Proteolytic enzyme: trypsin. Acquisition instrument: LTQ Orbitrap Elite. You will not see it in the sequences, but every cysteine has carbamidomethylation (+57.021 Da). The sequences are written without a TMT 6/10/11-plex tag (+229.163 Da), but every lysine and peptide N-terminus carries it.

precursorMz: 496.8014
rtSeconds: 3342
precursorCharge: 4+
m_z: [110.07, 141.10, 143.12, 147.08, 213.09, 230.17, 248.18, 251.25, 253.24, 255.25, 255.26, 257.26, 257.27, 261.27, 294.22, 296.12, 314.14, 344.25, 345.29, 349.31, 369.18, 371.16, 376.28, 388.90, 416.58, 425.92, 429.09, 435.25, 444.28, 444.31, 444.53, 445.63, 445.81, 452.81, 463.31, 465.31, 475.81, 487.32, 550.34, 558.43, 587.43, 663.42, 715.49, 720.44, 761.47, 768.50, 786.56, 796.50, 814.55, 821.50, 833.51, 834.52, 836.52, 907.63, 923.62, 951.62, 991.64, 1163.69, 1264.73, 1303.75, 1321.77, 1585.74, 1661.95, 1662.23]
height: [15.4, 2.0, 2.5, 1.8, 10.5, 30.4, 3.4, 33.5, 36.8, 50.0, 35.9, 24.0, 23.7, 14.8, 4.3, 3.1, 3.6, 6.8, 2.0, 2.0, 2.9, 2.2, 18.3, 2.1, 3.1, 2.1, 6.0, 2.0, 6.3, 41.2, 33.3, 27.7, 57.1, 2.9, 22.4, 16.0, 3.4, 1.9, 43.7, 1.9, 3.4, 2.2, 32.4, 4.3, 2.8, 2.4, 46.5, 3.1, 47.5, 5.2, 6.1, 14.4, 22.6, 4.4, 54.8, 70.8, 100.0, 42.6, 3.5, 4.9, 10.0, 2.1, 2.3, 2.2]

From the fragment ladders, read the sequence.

Since the precursor at m/z 496.8014 has charge 4+, its neutral mass is 1983.176 Da.

y ladder, starting at 19.018 for water plus a proton, read from the C-terminus:
y1 376.28: +357.26 = K(+229.16)
y2 463.31: +87.03 = S
y3 550.34: +87.03 = S
y4 663.42: +113.08 = L/I
y5 720.44: +57.02 = G
y6 821.50: +101.06 = T
Delta mass, final y ion to intact peptide (MH+): 1162.68 = a gap (residues unknown)

For the b series, read from the N-terminus and start from a proton (1.007):
b1 587.43: +586.42 = K(+229.16) with the terminal +229.16
b2 715.49: +128.06 = Q
b3 814.55: +99.06 = V
b4 951.62: +137.07 = H
b6 1163.69: +212.07 = tentatively D + P, order unknown
b7 1264.73: +101.04 = T
b8 1321.77: +57.04 = G

Sequence with mass gaps: KQVH[212.07 Da]TGLSSK. Leu and Ile weigh the same, so both are written L.

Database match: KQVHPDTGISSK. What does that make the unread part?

- PD: calculated 212.080, observed 212.07
Its calculated mass is 1983.172 Da, and the precursor gives 1983.176.

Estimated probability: 99%
Ion assignments:
b4: 951.62
a4: 923.62
b3: 814.55
a3: 786.56
y3: 550.34
b6: 1163.69
b2: 715.49
cleaved tag: 230.17
y2: 463.31
y1: 376.28
H immonium: 110.07
b8: 1321.77
y6: 821.50
b8-H2O: 1303.75
y5: 720.44
b1(2+): 294.22
int. PDT: 314.14
b7: 1264.73
b1: 587.43
int. PDT-H2O: 296.12
int. PDTG: 371.16
y4: 663.42